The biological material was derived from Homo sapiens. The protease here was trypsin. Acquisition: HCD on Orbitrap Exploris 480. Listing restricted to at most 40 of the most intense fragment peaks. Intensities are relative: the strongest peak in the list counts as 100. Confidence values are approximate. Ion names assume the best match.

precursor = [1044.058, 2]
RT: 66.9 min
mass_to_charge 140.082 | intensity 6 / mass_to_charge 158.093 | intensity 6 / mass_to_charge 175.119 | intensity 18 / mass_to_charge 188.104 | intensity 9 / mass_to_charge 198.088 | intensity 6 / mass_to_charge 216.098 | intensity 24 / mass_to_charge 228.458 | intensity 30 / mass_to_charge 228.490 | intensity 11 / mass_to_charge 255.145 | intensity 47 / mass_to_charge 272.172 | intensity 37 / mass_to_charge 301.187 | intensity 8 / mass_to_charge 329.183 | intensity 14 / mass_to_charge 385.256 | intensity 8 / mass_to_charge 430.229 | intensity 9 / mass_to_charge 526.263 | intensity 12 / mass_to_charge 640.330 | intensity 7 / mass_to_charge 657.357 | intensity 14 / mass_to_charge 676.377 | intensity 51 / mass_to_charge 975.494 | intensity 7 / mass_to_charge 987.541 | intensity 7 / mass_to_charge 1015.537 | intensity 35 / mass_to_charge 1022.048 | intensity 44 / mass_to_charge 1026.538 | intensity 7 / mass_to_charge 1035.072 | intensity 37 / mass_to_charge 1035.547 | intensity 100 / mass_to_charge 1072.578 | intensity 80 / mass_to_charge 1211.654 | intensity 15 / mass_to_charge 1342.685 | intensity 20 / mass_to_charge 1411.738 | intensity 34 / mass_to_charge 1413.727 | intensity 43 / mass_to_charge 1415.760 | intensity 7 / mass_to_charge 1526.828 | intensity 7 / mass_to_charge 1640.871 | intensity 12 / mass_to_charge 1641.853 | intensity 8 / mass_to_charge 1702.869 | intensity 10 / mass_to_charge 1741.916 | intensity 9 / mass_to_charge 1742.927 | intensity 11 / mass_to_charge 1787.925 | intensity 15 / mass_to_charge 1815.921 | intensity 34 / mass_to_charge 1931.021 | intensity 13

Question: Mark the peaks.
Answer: 175.119 y1 +R, 272.172 y2 +P, 385.256 y3 +L, 676.377 y6 +GYA, 1072.578 y10, 216.098 b2 +NT, 329.183 b3 +L, 430.229 b4 +T, 657.357 b6 +NI, 1015.537 b9 +AMR, 1411.738 b13, 1702.869 b16 +GYA, 158.093 y1-NH3, 255.145 y2-NH3, 1211.654 y11-NH3, 1342.685 y12-NH3, 1413.727 y13-NH3, 1526.828 y14-NH3, 1640.871 y15-NH3, 1741.916 y16-NH3, 198.088 b2-H2O, 526.263 b5-H2O, 640.330 b6-NH3, 188.104 a2, 301.187 a3, 987.541 a9, 1035.547 precursor-NH3(2+), 1742.927 y16-NH3+i

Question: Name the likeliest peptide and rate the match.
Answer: NTLTNIAMRPGLEGYALPR
Probability: 99%